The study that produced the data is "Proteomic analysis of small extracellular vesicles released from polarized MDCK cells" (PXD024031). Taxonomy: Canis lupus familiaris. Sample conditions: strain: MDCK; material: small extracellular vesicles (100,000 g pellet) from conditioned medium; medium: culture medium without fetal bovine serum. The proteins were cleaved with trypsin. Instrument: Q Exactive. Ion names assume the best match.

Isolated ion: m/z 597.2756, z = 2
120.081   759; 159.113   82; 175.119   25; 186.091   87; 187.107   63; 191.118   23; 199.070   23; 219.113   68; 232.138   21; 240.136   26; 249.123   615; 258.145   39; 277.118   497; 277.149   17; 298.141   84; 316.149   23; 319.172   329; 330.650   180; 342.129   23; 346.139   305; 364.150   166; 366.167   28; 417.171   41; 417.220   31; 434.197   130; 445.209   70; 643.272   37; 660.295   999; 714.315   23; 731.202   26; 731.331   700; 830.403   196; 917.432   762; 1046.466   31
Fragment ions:
- 175.119: y1 +R
- 232.138: y2 +G
- 319.172: y3 +S
- 434.197: y4 +D
- 660.295: y6 +PE
- 330.650: y6++
- 731.331: y7 +A
- 366.167: y7++
- 830.403: y8 +V
- 917.432: y9 +S
- 1046.466: y10 +E
- 277.118: b2 +FE
- 364.150: b3 +S
- 417.171: y4-NH3
- 643.272: y6-NH3
- 346.139: b3-H2O
- 445.209: b4-H2O
- 249.123: a2
- 159.113: int SV-CO
- 187.107: int SV
- 240.136: int SVA-H2O
- 258.145: int SVA
- 298.141: int APE
- 316.149: int ESV
- 342.129: int PED
- 120.081: imm F
Sequence: FESVAPEDSGR
Confidence: firm
Mods: none | Molecular formula: C50H76N14O20 | Error: +0.5 ppm | Backbone bonds with an ion: 9 of 10 | Order not fixed by the main ion series: P6-E7